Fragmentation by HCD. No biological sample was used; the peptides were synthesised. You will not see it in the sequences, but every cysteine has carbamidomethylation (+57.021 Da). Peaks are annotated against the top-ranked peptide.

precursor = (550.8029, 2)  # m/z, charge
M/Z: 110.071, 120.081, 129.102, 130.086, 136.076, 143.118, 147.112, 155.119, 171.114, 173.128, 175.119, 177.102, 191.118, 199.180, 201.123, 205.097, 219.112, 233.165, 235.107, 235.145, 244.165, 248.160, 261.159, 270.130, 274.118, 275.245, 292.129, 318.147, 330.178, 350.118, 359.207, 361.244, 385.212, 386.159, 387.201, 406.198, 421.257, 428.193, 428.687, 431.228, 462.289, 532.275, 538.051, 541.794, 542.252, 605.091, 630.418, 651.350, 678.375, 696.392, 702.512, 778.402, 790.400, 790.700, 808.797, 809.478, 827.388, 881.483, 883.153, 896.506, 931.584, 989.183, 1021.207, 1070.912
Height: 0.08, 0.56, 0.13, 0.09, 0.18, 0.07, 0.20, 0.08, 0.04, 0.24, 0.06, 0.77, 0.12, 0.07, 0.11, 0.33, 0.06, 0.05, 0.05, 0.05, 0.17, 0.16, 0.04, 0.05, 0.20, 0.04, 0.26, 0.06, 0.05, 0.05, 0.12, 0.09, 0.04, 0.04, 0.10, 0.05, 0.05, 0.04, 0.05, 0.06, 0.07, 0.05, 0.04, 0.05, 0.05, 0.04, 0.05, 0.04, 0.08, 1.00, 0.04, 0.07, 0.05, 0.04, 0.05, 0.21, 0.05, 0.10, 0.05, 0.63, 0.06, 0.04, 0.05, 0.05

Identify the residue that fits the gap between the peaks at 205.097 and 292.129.
Observed 87.032, residue mass 87.032, matched to serine (S).

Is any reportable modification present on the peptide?
No.

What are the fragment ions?
* 147.112 = y1
* 248.160 = y2
* 361.244 = y3
* 462.289 = y4
* 696.392 = y6
* 809.478 = y7
* 896.506 = y8
* 205.097 = b2
* 292.129 = b3
* 129.102 = y1-18
* 130.086 = y1-17
* 678.375 = y6-18
* 274.118 = b3-18
* 387.201 = b4-18
* 177.102 = a2
* 541.794 = prec-18(2+)
* 173.128 = int SI-28
* 201.123 = int SI
* 233.165 = int IF-28
* 235.107 = int FS
* 261.159 = int IF
* 120.081 = Imm-F

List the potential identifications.
  GFSIFSTLTK (very high, 99%)

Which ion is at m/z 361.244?
m/z 361.244 corresponds to y3, i.e. the last 3 residues (LTK), charge 1+.

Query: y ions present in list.
y1, y2, y3, y4, y6, y7 and y8.

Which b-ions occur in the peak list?
b2 and b3.

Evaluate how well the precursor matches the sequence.
Calculation gives m/z 550.8030, hence an error of -0.1 ppm.